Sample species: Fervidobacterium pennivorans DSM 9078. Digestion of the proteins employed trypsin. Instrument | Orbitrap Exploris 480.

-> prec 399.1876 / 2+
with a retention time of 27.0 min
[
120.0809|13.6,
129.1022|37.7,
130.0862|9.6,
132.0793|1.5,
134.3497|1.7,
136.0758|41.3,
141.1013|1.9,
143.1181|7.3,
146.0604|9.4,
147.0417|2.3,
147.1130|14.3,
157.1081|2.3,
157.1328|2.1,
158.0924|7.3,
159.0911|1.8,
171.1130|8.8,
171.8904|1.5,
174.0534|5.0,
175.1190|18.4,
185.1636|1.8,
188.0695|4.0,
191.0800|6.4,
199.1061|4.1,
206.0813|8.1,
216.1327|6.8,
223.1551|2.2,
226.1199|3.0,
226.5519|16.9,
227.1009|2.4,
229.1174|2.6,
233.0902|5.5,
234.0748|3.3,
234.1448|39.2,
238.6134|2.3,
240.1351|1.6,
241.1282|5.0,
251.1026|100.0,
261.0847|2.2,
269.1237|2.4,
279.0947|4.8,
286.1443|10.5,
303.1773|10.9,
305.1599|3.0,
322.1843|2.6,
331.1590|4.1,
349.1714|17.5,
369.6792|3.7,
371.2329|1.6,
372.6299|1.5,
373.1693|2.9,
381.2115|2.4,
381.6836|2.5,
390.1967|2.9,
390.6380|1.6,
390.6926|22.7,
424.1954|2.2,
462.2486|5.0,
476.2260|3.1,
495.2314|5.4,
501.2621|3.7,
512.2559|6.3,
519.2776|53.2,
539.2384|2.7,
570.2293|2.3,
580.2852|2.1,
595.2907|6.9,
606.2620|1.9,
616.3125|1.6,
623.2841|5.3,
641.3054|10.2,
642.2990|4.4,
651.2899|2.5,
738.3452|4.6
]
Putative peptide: DYGLDSK [confident]
PTMs: none | Chemical formula: C34H52N8O14 | Mass error: +0.4 ppm | Intensity explained: 57% | Backbone bonds with an ion: 4 of 6 | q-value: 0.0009 | Species: Fervidobacterium pennivorans | Precursor neutral mass: 796.361 Da
Interpreted peaks:
* 251.1026 = a2
* 519.2776 = y5
* 136.0758 = imm. Y
* 234.1448 = y2
* 129.1022 = y1-H2O
* 349.1714 = y3
* 147.1130 = y1
* 130.0862 = y1-NH3
* 171.1130 = int GL
* 143.1181 = int GL-CO
* 216.1327 = y2-H2O
* 279.0947 = b2
* 331.1590 = y3-H2O
* 501.2621 = y5-H2O
* 373.1693 = int GLDS
* 229.1174 = int LD
* 261.0847 = b2-H2O